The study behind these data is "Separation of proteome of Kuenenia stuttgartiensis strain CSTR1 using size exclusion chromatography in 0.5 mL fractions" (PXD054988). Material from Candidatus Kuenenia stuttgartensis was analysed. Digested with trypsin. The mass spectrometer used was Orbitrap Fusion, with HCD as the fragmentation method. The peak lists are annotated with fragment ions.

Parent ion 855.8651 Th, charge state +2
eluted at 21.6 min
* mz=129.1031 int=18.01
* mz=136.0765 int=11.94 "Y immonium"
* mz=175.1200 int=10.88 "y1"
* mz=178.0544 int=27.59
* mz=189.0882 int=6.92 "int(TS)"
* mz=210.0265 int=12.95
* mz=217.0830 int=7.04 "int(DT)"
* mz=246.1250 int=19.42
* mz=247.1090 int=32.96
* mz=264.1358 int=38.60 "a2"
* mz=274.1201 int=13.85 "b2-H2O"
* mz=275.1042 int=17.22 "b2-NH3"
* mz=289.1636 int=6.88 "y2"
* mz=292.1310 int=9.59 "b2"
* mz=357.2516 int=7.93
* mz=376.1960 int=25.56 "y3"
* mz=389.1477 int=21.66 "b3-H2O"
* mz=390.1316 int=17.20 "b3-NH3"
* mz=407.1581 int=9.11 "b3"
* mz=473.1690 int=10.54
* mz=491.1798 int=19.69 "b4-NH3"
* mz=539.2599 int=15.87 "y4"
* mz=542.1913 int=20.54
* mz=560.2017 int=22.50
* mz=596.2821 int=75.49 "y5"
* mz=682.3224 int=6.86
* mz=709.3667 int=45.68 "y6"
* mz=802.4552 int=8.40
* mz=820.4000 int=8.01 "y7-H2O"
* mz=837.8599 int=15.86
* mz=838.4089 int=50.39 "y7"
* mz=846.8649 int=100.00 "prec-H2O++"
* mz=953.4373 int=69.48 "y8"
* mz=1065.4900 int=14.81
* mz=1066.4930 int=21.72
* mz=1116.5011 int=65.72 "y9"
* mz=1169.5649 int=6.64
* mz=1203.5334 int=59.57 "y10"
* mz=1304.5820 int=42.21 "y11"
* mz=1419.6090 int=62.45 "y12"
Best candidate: QYDTSYDELGYSNR, probability 99%
Mods: none
Bond coverage: 12 of 13
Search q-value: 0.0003
Stretches of unproven order: Q1-Y2